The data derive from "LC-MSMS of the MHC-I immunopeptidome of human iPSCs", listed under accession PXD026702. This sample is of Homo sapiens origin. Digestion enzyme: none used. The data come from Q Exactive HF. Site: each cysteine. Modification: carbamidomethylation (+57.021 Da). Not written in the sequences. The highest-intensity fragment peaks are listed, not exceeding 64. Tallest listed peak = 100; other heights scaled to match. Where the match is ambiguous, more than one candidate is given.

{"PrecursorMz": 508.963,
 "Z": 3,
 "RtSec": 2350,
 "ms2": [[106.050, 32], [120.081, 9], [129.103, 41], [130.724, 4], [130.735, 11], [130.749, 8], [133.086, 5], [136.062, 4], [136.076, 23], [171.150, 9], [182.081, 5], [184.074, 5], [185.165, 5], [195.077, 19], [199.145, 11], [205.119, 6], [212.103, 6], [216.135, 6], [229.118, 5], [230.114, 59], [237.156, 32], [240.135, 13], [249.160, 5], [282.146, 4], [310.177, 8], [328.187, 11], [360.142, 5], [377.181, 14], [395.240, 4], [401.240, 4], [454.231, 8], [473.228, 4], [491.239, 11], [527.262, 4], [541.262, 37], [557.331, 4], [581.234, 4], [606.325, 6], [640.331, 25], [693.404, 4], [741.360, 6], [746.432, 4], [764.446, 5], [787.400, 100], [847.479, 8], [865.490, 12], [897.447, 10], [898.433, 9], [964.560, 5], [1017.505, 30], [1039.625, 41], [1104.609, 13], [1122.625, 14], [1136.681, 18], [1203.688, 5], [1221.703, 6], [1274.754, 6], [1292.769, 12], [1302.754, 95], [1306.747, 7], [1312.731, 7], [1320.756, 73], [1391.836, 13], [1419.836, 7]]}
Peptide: VVEKTAAARLPPSVS, confident
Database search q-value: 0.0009
Residues whose order the peaks leave open: K4-T5, A6-L10, P12-S13
Assignments: 106.050 [y1], 171.150 [a2], 199.145 [b2], 205.119 [y2], 282.146 [int(PPS)], 310.177 [b3-18], 328.187 [b3], 557.331 [b5], 1039.625 [b10], 1136.681 [b11], 1292.769 [a13], 1302.754 [b13-18], 1320.756 [b13], 1391.836 [a14], 1419.836 [b14]